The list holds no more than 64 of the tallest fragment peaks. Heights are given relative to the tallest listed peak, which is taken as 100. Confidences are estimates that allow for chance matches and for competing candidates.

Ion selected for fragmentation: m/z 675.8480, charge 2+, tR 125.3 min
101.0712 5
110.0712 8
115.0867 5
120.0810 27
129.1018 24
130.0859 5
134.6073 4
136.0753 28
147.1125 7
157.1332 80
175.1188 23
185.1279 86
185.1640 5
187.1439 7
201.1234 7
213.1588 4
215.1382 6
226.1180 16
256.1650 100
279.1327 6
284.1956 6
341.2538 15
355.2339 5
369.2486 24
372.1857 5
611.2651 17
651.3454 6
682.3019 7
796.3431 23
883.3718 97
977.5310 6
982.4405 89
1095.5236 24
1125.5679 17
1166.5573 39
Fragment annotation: 175.1188 is y1; 611.2651 is y5; 682.3019 is y6; 796.3431 is y7; 883.3718 is y8; 982.4405 is y9; 1095.5236 is y10; 1166.5573 is y11; 185.1279 is b2; 256.1650 is b3; 369.2486 is b4; 157.1332 is a2; 341.2538 is a4; 185.1640 is int. IV-CO; 201.1234 is int. SI; 213.1588 is int. IV; 284.1956 is int. AIV; 372.1857 is int. VSNA
Ranked matches:
1) AIAIVSNAC(+45.99)SSIR 99%
Intensity explained: 78%; Backbone bonds with an ion: 8 of 12; Protein match: Ubiquitin fusion degradation protein 4 (UFD4, P33202); Residues: 322-334; Taxon: Saccharomyces cerevisiae

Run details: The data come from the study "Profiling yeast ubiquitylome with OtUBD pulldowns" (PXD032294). The material is from Saccharomyces cerevisiae. Conditions of this sample: material: whole cell lysate, affinity pulldown eluate; medium: YPD; time: mid-exponential phase. enzyme=trypsin. Measured on Q Exactive.